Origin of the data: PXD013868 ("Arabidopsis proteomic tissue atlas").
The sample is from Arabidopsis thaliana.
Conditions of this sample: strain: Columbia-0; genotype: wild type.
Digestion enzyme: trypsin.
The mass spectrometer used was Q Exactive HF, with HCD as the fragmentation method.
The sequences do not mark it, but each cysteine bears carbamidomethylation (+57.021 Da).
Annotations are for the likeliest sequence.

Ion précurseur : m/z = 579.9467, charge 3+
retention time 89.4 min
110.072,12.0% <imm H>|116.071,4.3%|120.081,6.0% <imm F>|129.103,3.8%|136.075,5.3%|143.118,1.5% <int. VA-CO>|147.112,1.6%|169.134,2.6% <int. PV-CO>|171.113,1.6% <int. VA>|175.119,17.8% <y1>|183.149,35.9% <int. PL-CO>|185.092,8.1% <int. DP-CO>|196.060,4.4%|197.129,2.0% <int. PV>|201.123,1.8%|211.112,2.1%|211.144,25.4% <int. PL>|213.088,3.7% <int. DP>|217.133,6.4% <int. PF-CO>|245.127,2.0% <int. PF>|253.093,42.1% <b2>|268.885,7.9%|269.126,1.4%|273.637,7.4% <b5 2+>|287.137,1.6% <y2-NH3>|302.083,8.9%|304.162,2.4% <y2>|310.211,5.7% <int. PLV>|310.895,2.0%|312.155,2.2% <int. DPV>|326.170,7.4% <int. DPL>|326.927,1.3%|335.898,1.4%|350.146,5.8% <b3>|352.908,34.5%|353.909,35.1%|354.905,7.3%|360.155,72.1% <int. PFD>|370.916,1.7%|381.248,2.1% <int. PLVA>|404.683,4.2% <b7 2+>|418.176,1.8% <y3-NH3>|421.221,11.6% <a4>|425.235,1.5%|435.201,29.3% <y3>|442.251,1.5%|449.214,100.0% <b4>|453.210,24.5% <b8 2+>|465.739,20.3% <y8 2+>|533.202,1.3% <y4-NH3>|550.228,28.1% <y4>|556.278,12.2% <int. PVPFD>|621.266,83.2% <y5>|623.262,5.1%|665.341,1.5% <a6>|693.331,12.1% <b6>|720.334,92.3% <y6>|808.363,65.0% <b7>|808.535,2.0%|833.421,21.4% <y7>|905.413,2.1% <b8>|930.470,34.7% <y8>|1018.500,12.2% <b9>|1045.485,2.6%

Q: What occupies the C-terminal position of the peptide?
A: It is arginine (R).

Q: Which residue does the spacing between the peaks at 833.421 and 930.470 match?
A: Delta = 97.049; match: proline (P) (residue mass 97.053).

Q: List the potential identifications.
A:
#1 HDPVPFDPLVADMER	very high